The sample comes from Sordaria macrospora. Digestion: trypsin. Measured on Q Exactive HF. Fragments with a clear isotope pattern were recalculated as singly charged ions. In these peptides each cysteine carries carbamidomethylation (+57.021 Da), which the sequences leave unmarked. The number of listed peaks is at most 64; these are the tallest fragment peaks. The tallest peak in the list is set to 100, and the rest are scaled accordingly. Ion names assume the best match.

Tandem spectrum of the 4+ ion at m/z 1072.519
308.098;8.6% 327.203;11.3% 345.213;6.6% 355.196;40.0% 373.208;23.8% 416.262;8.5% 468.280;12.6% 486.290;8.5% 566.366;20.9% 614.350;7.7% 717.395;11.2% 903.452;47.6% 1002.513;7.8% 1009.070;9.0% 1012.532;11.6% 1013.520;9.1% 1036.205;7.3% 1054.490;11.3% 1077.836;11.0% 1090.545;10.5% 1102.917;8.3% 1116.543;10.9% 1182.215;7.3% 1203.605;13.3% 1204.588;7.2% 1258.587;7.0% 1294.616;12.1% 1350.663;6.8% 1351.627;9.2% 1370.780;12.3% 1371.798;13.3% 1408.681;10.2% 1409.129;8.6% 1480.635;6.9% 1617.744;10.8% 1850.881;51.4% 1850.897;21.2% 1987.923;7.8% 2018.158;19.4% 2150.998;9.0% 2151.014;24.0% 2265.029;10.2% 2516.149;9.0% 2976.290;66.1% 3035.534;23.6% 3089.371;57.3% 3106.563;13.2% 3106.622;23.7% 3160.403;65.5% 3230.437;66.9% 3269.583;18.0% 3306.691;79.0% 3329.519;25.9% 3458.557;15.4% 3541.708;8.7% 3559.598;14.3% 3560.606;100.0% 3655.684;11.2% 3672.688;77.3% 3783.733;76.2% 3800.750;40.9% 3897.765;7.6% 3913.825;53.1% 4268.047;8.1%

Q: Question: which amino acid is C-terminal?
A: R, arginine.

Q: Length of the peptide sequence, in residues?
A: Length: 40 residues.

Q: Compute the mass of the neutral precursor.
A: Using (m/z − 1.00728) × 4, the mass is 4286.047 Da.

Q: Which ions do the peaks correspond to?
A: 345.213 is a4 | 355.196 is b4-H2O | 373.208 is b4 | 416.262 is y4 | 468.280 is b5-H2O | 486.290 is b5 | 614.350 is b6 | 717.395 is y7 | 903.452 is y9 | 1002.513 is y10 | 1077.836 is y30+++ | 1116.543 is y11 | 1203.605 is y12 | 1258.587 is y23++ | 1350.663 is y13 | 1351.627 is y25++ | 1850.881 is y18 | 1987.923 is y19 | 2151.014 is y20 | 2516.149 is y23 | 2976.290 is y27 | 3089.371 is y28 | 3160.403 is y29 | 3560.606 is y33 | 3655.684 is y34-H2O | 3783.733 is y35-H2O | 3897.765 is y36-NH3

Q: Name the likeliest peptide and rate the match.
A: SATILQLTEVAALCNDAHLDYHPSTNTFSNVGEATEGALR - 99%

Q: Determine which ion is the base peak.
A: You are looking at y33 at m/z 3560.606, which corresponds to the last 33 residues (TEVAALCNDAHLDYHPSTNTFSNVGEATEGALR), charge 1+.

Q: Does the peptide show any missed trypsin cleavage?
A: No.

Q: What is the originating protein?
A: Calcium-transporting ATPase (SMACR_04583, A0A8S8ZYZ3), residues 403 to 442.

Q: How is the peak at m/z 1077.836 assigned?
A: The signal at m/z 1077.836 corresponds to y30+++, namely the last 30 residues (AALCNDAHLDYHPSTNTFSNVGEATEGALR), charge 3+.